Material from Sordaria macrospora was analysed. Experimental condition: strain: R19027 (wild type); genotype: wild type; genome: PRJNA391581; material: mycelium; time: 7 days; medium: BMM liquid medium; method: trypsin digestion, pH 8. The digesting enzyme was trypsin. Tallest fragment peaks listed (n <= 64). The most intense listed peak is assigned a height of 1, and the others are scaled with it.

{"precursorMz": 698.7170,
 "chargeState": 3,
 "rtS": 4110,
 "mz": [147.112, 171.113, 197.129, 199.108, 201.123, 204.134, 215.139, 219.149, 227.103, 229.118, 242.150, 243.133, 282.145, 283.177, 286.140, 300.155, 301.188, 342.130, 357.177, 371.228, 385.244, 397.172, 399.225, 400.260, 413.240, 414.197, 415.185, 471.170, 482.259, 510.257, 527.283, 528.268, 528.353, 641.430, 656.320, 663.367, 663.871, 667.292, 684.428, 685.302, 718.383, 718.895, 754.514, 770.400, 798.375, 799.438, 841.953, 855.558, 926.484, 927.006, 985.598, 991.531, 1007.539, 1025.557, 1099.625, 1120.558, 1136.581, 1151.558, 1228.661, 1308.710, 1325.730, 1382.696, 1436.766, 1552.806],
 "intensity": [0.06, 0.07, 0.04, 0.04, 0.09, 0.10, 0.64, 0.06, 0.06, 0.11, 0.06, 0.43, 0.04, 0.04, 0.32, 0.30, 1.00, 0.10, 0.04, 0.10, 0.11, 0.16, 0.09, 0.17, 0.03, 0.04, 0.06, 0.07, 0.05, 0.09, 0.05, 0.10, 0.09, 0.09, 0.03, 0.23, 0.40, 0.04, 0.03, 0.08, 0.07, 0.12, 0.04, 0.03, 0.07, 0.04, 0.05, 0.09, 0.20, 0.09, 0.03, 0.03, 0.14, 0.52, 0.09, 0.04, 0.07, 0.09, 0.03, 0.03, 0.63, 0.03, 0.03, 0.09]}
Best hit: LEGLDLQPEDETLLKVPGK (confident, 99%)
Chemical formula: C93H156N22O32; Theoretical neutral mass: 2093.1256 Da; Precursor mass error: +1.7 ppm; Bonds covered: 15 of 18; From protein: Uncharacterized protein (SMACR_07351, A0A8S8ZNR5); Species: Sordaria macrospora; Order not fixed by the main ion series: L1-E2, L6-Q7, D10-E11
Peak labels: 147.112 [y1] | 171.113 [internal-GL] | 197.129 [internal-VP] | 199.108 [internal-PE-CO] | 201.123 [internal-LD-CO] | 204.134 [y2] | 215.139 [a2] | 227.103 [internal-PE] | 229.118 [internal-LD] | 242.150 [internal-LQ] | 243.133 [b2] | 282.145 [b3-H2O] | 283.177 [y3-H2O] | 286.140 [internal-GLD] | 300.155 [b3] | 301.188 [y3] | 342.130 [internal-PED] | 357.177 [internal-DLQ] | 385.244 [a4] | 399.225 [internal-GLDL] | 400.260 [y4] | 413.240 [b4] | 471.170 [internal-PEDE] | 510.257 [b5-H2O] | 528.268 [b5] | 528.353 [y5] | 641.430 [y6] | 663.367 [y12 2+] | 685.302 [internal-PEDETL] | 718.383 [y13-H2O 2+] | 718.895 [y13-NH3 2+] | 754.514 [y7] | 855.558 [y8] | 1099.625 [y10] | 1228.661 [y11] | 1308.710 [y12-NH3] | 1325.730 [y12] | 1436.766 [y13-NH3]